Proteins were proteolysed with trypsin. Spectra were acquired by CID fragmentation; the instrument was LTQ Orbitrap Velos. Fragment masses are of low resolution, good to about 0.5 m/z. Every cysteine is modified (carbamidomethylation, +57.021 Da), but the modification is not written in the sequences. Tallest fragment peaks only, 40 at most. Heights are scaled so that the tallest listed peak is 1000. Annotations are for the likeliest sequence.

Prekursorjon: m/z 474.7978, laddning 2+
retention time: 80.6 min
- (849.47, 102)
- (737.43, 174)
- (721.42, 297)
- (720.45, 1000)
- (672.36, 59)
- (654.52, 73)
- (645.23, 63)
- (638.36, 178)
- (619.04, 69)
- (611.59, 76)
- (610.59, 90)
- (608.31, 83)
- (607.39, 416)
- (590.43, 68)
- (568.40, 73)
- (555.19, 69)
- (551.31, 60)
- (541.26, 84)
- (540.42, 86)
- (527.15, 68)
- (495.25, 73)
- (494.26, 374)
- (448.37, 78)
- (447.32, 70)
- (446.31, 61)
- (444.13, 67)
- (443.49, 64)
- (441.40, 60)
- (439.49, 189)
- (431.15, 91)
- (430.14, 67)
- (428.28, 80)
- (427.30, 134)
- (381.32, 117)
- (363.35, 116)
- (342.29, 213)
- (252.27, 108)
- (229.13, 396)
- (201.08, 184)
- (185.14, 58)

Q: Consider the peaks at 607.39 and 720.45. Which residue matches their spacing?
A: gap=113.06; residue=leucine or isoleucine (L/I); residue mass=113.08

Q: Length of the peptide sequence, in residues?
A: 8 residues long.

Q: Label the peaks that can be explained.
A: y2 +PK(+8) (252.27) | y3 +E (381.32) | y4 +L (494.26) | y5 +I (607.39) | y6 +L (720.45) | y7 +E (849.47) | b2 +VE (229.13) | b3 +L (342.29) | b5 +IL (568.40) | y3-18 (363.35) | y5-17 (590.43) | a2 (201.08) | a4 (427.30) | a5 (540.42) | y4 iso1 (495.25) | y5 iso1 (608.31) | y6 iso1 (721.42)

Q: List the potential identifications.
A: VELILEPK(+8)
Assignment confidence: firm, 99%

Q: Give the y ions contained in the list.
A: y2, y3, y4, y5, y6 and y7.

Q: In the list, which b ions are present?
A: b2, b3 and b5.